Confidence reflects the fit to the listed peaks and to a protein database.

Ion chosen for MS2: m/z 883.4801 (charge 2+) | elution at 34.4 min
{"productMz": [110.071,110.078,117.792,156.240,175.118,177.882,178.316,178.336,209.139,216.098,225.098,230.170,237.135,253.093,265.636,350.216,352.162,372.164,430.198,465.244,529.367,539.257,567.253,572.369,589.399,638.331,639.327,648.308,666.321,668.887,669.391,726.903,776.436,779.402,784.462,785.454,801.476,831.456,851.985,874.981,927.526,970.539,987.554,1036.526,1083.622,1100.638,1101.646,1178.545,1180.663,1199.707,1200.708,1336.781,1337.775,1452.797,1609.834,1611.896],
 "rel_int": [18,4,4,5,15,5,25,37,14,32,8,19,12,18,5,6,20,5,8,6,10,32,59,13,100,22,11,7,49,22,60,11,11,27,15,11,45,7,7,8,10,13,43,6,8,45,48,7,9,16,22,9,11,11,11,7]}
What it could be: {"SQVDHVIWPDGK[TMT6plex]R": 0.99}
Calculated monoisotopic mass: 1764.9474 Da | Error: -1.0 ppm | Share of listed intensity explained: 70% | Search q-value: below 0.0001 | Precursor neutral mass: 1764.946 Da
Marked peaks:
y1 175.118
y3 589.399
y5 801.476
y6 987.554
y7 1100.638
y8 1199.707
y9 1336.781
y9 2+ 668.887
b2 216.098
b4 430.198
b5 567.253
b6 666.321
b7 779.402
y3-NH3 572.369
y6-NH3 970.539
y7-NH3 1083.622
y12-NH3 2+ 831.456
b6-H2O 648.308
a5 539.257
HV-CO internal 209.139
DH-CO internal 225.098
HV internal 237.135
DH internal 253.093
HVI internal 350.216
VDH internal 352.162
DHVI internal 465.244
immonium H 110.071
tag ion 230.170
y7 13C 1101.646
y8 13C 1200.708
y9 13C 1337.775

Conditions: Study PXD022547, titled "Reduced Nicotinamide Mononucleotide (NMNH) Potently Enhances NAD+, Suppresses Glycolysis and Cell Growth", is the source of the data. The sample is from Homo sapiens. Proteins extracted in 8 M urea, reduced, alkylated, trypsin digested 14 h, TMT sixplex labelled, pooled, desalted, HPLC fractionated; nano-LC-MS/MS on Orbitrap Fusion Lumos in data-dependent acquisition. Proteins were cut into peptides with trypsin. Fragmentation by HCD; spectra measured on Orbitrap Fusion Lumos.